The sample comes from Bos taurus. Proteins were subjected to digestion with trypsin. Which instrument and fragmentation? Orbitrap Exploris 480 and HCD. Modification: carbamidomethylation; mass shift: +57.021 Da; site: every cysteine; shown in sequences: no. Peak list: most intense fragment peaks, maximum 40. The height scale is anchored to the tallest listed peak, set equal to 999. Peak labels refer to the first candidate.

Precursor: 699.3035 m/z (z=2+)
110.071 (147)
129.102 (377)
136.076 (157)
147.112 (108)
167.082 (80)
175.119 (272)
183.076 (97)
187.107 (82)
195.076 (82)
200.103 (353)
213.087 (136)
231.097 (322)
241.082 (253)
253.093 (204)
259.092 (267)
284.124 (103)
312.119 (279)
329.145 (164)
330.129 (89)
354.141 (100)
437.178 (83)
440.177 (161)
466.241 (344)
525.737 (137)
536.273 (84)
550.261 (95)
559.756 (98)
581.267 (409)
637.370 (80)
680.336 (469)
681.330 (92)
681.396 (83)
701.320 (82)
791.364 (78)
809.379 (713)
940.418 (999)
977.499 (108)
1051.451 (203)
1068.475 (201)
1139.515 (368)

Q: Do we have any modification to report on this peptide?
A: None.

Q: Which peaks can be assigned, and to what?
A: 175.119 y1+ +R; 466.241 y3+ +QY; 581.267 y4+ +D; 680.336 y5+ +V; 809.379 y6+ +E; 940.418 y7+ +M; 1068.475 y8+ +Q; 1139.515 y9+ +A; 259.092 b2+ +EE; 330.129 b3+ +A; 791.364 y6-H2O+; 1051.451 y8-NH3+; 525.737 y8-H2O++; 241.082 b2-H2O+; 312.119 b3-H2O+; 440.177 b4-H2O+; 231.097 a2+; 200.103 internal AQ; 329.145 internal EAQ; 136.076 immonium Y

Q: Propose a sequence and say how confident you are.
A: EEAQMEVDQYR [99%]